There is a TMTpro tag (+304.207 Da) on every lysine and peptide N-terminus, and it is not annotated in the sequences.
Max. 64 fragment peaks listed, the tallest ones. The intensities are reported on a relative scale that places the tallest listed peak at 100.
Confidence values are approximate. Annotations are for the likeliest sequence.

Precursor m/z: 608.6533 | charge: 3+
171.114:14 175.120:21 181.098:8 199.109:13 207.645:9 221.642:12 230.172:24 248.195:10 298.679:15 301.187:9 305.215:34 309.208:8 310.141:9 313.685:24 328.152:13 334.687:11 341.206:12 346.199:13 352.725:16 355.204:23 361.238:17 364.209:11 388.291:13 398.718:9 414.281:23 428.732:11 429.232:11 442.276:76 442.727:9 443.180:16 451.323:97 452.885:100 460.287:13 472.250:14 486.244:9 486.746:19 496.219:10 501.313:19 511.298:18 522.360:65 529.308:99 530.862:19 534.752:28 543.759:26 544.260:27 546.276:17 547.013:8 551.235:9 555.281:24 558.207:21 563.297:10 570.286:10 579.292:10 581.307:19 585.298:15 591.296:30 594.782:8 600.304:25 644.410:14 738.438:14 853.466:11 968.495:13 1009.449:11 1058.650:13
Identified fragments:
y1+ 451.323
y2+ 522.360
y4+ 738.438
y5+ 853.466
y6+ 968.495
b1+ 442.276
b1++ 221.642
b2+ 529.308
b3++ 313.685
b4++ 364.209
b5++ 428.732
b6++ 486.244
b7++ 543.759
b2-H2O+ 511.298
b4-H2O++ 355.204
b7-H2O++ 534.752
a1+ 414.281
a2+ 501.313
internal PT-CO 171.114
internal PT-H2O 181.098
internal PT 199.109
internal PTE-H2O 310.141
internal PTE 328.152
internal PTED 443.180
internal PTEDD 558.207
tag ion 305.215
b5++ isotope 429.232
b7++ isotope 544.260
Ranked matches:
1. HSPTEDDESAK, secure, 99%
Modifications: only the fixed ones
Precursor mass error: +10.2 ppm
Explained intensity: 56%
Bonds covered: 9 of 10
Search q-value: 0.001
From protein: Microtubule-associated protein 1B (Map1b, P14873)
Residues: 966-976
Organism: Mus musculus

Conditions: Taxon: Mus musculus. Experimental condition: run type: fraction series; material: hippocampus; fraction: 20. The sample was digested using trypsin. The mass spectrometer used was Orbitrap Exploris 480, with HCD as the fragmentation method.